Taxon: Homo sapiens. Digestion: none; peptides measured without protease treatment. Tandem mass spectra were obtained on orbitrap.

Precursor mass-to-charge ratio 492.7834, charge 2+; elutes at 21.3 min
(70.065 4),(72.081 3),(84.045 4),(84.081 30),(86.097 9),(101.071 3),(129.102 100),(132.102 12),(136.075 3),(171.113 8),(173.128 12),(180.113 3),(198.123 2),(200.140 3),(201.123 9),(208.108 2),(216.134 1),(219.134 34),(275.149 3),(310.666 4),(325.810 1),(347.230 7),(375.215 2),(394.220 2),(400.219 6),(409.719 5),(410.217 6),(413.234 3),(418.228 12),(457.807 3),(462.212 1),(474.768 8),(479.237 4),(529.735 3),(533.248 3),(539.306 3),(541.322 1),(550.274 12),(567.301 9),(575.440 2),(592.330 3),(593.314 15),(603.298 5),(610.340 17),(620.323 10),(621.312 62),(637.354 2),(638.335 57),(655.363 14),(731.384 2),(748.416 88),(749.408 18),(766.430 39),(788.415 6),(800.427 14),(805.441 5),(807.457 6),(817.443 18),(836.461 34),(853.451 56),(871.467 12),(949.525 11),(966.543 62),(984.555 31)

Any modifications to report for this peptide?
None to report.

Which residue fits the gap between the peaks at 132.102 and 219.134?
With a residue mass of 87.032, serine (S) matches the gap of 87.032.

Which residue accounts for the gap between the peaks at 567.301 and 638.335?
The spacing of 71.034 matches alanine (A), whose residue mass is 71.037.

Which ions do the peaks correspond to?
748.42 = b7-H2O, 621.31 = b6-NH3, 638.34 = b6, 766.43 = b7, 219.13 = y2, 984.56 = parent, 84.08 = K-NH3 immonium, 749.41 = b7-NH3, 610.34 = a6, 132.10 = y1, 418.23 = b8-H2O²⁺, 550.27 = b5-NH3, 620.32 = b6-H2O, 86.10 = L/I immonium, 567.30 = b5, 201.12 = y2-H2O, 347.23 = y3, 70.07 = P immonium, 479.24 = b4-NH3, 84.05 = Q-NH3 immonium, 310.67 = b6-H2O²⁺, 200.14 = int(AK), 101.07 = a1, 539.31 = a5, 275.15 = b5-H2O²⁺, 208.11 = b2-H2O, 198.12 = a2, 216.13 = int(KS)

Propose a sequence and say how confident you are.
QPRNAAKSL (near certain)

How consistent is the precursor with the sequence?
Compared with the calculated m/z (492.7829), the error amounts to +1.0 ppm.